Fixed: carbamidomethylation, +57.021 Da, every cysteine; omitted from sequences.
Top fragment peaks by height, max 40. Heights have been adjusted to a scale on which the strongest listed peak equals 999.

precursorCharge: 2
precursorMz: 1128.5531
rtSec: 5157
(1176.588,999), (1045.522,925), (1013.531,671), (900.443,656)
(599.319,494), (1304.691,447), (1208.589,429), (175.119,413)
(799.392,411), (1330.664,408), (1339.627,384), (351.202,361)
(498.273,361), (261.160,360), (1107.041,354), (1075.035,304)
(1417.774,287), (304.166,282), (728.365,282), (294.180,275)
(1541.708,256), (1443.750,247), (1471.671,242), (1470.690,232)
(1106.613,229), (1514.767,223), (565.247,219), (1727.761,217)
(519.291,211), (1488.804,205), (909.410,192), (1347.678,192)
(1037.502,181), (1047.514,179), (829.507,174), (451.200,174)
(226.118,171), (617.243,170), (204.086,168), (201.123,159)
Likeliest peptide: VGFM[+15.9949]NCALK[+43.0058]YLTAETFGFK
How sure: 85%
Bond coverage: 13 of 18
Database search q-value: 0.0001
Organism: Dreissena polymorpha
Peak assignments:
294.180 y2
304.166 b3
351.202 y3
451.200 b4
498.273 y4
519.291 internal ALK[+43.0058]Y
565.247 b5
599.319 y5
728.365 y6
799.392 y7
900.443 y8
909.410 b8
1013.531 y9
1176.588 y10
1330.664 y11-NH3
1339.627 b11-NH3
1347.678 y11
1443.750 y12-NH3
1514.767 y13-NH3

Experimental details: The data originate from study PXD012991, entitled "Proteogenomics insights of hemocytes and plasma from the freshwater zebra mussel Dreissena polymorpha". The sample was taken from Dreissena polymorpha. Proteins were cut into peptides with trypsin. Source instrument: Q Exactive.